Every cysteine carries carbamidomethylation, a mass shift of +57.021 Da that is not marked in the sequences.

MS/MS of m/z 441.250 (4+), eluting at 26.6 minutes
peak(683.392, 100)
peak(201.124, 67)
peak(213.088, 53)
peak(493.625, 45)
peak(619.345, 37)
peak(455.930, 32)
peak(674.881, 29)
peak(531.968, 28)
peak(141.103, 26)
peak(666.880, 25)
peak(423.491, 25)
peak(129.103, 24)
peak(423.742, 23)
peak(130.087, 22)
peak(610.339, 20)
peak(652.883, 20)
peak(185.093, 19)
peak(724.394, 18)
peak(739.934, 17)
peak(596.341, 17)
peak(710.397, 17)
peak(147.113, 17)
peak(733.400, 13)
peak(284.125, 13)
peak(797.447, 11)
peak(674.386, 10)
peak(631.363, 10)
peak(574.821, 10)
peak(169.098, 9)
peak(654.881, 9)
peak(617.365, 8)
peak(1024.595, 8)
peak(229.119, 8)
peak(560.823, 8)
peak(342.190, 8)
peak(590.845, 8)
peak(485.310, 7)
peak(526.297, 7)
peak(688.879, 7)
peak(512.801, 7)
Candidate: APDLGQRPQGTRPGLAK
Reliability: 99%
PTMs: none
Formula: C75H128N26O23
Explained intensity: 73%
Measured neutral mass: 1760.971 Da
Peaks accounted for:
y1-H2O 129.10
y1-NH3 130.09
a2 141.10
y1 147.11
b2 169.10
int(PD-CO) 185.09
y2-NH3 201.12
int(PD) 213.09
int(DL) 229.12
b3 284.13
int(GQR) 342.19
y16(4+) 423.49
y16(4+) isotope 423.74
y13(3+) 455.93
y5 485.31
y14(3+) 493.63
y10(2+) 512.80
y15(3+) 531.97
y12(2+) 654.88
y13-H2O(2+) 674.39
y13-NH3(2+) 674.88
y13(2+) 683.39
y14(2+) 739.93
y15(2+) 797.45
y10 1024.60

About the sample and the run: The specimen is from Homo sapiens. The peptide ions were fragmented by HCD.